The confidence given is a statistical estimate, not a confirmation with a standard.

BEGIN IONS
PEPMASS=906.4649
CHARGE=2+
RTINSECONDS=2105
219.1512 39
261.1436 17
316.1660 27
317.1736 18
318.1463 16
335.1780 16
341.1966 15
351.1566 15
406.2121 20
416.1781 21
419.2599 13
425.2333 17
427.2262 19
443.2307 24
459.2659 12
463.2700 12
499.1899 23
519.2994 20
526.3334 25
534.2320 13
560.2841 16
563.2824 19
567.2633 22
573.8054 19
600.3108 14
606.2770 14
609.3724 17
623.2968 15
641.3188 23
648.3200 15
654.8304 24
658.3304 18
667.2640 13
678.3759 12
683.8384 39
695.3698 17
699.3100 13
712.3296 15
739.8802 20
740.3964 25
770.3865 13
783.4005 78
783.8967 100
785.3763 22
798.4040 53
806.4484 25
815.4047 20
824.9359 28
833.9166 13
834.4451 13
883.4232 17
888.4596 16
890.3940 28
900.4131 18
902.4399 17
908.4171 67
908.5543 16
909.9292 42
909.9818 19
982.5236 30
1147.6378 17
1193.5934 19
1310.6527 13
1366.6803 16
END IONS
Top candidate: FVSIGYYALAEHSQVK
Reliability: probable
Other possibilities: none found
Cleavages seen: 5 of 15; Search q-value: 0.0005; Stretches of unproven order: F1-V2, I4-G5, A8-L9, A10-K16
Assigned peaks: 219.1512 is a(2); 316.1660 is b(3)-H2O; 654.8304 is y(11) 2+; 739.8802 is y(13) 2+; 783.4005 is y(14) 2+; 783.8967 is y(14) 2+ isotope; 798.4040 is y(7); 883.4232 is b(8)-H2O; 982.5236 is y(9)

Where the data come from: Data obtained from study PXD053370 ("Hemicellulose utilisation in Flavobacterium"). organism=Flavobacterium sp. F52. Experimental condition: strain: DSM2064 (UW101); material: whole cells; medium: minimal A medium with glucose. Digestion of the proteins employed trypsin. Instrument: Orbitrap Fusion.